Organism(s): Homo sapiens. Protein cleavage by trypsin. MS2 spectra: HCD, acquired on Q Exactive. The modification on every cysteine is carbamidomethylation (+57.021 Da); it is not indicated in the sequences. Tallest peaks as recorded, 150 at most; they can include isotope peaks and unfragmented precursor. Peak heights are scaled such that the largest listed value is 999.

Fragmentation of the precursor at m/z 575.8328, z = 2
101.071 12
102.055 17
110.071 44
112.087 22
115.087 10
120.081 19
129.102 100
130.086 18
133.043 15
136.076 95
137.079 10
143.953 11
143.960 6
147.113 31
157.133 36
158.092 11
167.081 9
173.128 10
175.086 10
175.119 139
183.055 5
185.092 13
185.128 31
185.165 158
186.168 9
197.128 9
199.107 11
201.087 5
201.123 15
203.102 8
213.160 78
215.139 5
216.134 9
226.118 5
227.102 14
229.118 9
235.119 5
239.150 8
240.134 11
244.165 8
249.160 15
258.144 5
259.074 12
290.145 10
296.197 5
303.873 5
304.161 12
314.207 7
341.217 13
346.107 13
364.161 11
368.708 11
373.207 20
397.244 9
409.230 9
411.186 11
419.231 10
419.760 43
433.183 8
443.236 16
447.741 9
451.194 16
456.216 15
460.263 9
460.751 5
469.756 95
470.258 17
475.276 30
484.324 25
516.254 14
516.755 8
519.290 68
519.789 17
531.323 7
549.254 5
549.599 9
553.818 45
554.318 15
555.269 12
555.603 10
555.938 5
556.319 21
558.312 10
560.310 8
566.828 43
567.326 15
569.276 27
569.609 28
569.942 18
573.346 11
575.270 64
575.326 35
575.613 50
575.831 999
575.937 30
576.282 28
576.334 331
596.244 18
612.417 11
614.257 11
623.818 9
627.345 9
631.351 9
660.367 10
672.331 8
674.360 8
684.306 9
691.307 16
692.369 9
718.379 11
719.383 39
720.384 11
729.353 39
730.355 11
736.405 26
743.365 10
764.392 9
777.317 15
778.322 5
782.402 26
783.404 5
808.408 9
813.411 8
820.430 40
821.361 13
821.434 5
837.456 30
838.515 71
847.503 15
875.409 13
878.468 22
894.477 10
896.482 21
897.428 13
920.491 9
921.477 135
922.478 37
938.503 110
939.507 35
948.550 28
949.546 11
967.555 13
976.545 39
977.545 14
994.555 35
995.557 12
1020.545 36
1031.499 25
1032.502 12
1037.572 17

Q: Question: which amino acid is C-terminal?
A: Residue: arginine (R).

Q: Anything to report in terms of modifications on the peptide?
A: No, none.

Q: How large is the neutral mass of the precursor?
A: 1149.651 Da, i.e. (m/z − 1.00728) × 2.

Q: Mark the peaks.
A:
| m/z | ion |
|---|---|
| 175.119 | y1 |
| 304.161 | y2 |
| 460.263 | y3 |
| 573.346 | y4 |
| 736.405 | y5 |
| 368.708 | y5^2+ |
| 837.456 | y6 |
| 419.231 | y6^2+ |
| 938.503 | y7 |
| 469.756 | y7^2+ |
| 1037.572 | y8 |
| 519.290 | y8^2+ |
| 213.160 | b2 |
| 314.207 | b3 |
| 847.503 | b7 |
| 976.545 | b8 |
| 158.092 | y1-17 |
| 443.236 | y3-17 |
| 556.319 | y4-17 |
| 719.383 | y5-17 |
| 820.430 | y6-17 |
| 920.491 | y7-18 |
| 921.477 | y7-17 |
| 460.751 | y7-18^2+ |
| 1020.545 | y8-17 |
| 296.197 | b3-18 |
| 397.244 | b4-18 |
| 560.310 | b5-18 |
| 185.165 | a2 |
| 948.550 | a8 |
| 566.828 | precursor-18^2+ |
| 575.831 | precursor^2+ |
| 173.128 | VT-28 internal |
| 185.092 | TT-18 internal |
| 201.123 | VT internal |
| 203.102 | TT internal |
| 102.055 | E immonium |
| 112.087 | R-17 immonium |
| 136.076 | Y immonium |
| 137.079 | Y immonium M+1 |
| 186.168 | a2 M+1 |
| 470.258 | y7^2+ M+1 |
| 519.789 | y8^2+ M+1 |
| 567.326 | precursor-18^2+ M+1 |
| 576.334 | precursor^2+ M+1 |
| 720.384 | y5-17 M+1 |
| 821.434 | y6-17 M+1 |
| 922.478 | y7-17 M+1 |
| 939.507 | y7 M+1 |
| 949.546 | a8 M+1 |
| 977.545 | b8 M+1 |

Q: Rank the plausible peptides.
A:
  IVTTYIRER (confidence 99%)

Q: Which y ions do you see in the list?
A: y1, y2, y3, y4, y5, y6, y7 and y8.

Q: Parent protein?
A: Dynamin-2 (DNM2, P50570), residues 459 to 467.

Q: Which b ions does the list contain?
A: b2, b3, b7 and b8.

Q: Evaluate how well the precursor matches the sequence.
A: Calculated m/z: 575.8326; error: +0.4 ppm.